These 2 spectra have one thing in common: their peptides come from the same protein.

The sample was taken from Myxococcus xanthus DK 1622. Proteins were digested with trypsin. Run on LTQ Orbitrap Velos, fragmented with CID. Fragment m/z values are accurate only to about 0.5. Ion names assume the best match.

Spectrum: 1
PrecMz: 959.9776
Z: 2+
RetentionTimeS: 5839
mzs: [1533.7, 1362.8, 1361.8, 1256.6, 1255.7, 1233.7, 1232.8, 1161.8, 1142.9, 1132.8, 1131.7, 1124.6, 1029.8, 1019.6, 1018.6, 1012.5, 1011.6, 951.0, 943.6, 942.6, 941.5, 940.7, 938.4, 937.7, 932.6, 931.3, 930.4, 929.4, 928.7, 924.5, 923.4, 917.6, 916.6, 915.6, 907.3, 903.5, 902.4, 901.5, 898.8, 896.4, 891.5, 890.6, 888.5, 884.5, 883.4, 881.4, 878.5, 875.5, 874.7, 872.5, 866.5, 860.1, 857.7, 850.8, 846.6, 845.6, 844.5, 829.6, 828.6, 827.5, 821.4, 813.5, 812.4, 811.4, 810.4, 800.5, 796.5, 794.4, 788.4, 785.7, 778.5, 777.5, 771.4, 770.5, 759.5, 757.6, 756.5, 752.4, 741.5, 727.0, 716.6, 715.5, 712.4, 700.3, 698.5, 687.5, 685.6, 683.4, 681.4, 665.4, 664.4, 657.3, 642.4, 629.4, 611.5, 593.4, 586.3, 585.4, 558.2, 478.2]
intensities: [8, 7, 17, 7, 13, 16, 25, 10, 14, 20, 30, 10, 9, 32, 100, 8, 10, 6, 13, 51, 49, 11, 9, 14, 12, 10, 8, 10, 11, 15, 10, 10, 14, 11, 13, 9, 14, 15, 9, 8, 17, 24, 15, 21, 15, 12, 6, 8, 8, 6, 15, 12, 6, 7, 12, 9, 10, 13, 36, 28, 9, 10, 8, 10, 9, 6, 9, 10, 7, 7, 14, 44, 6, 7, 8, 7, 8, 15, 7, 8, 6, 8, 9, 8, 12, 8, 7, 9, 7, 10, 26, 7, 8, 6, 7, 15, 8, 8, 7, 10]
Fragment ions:
ion	m/z
y4	478.2
y5	593.4
y6	664.4
y7	777.5
y8	890.6
y10	1018.6
y11	1131.7
y12	1232.8
y13	1361.8
y13++	681.4
y15	1533.7
y17++	860.1
b6	558.2
b7	687.5
b8	788.4
b9	901.5
b13	1255.7
y8-H2O	872.5
b8-H2O	770.5
b9-NH3	884.5
b10-NH3	941.5
b11-H2O	1011.6
b12-H2O	1124.6
parent-H2O++	951.0
y6 13C	665.4
y7 13C	778.5
y8 13C	891.5
y10 13C	1019.6
y11 13C	1132.8
y12 13C	1233.7
b13 13C	1256.6
y13 13C	1362.8
Rank 1: ISANGDETIGAIIADAMEK
How sure: very strong, 99%

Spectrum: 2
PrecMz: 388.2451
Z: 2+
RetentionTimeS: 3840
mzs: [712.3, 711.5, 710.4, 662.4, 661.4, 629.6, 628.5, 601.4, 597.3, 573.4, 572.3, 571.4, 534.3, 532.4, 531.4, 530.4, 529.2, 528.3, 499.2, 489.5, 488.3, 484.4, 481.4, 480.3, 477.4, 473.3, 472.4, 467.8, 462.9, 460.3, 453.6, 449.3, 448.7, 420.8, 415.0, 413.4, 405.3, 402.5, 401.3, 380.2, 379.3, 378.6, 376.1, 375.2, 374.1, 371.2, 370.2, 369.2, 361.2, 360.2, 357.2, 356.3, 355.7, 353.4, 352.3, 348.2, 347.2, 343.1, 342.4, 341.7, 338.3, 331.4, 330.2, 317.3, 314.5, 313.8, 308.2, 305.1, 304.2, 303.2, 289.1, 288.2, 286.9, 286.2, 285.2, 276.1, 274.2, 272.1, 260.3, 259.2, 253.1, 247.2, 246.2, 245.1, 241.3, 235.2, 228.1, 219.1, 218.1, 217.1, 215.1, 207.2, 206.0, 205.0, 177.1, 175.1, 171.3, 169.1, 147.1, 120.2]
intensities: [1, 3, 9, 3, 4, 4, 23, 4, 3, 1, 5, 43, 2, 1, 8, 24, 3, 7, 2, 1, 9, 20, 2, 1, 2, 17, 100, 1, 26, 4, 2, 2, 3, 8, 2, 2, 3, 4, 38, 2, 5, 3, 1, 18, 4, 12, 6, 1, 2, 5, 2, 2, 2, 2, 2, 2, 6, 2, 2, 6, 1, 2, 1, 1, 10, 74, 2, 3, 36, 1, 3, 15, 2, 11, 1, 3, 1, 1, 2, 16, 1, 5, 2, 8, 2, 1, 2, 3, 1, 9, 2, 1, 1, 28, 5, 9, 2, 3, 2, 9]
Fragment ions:
ion	m/z
y1	175.1
y2	288.2
y3	401.3
y4	472.4
y5	571.4
y6	628.5
b2	205.0
b3	304.2
b4	375.2
b5	488.3
b6	601.4
b3-H2O	286.2
a2	177.1
a3	276.1
a4	347.2
a5	460.3
b4 13C	376.1
y3 13C	402.5
y4 13C	473.3
b5 13C	489.5
y5 13C	572.3
y6 13C	629.6
Rank 1: FGVAIIR
How sure: very strong, 99%

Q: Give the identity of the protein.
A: Chaperonin GroEL 1 (groEL1, Q1D3Y5).

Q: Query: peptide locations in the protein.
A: ISANGDETIGAIIADAMEK (150-168), FGVAIIR (437-443).

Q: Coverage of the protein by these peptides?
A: Together they cover 26 out of 547 residues (5%).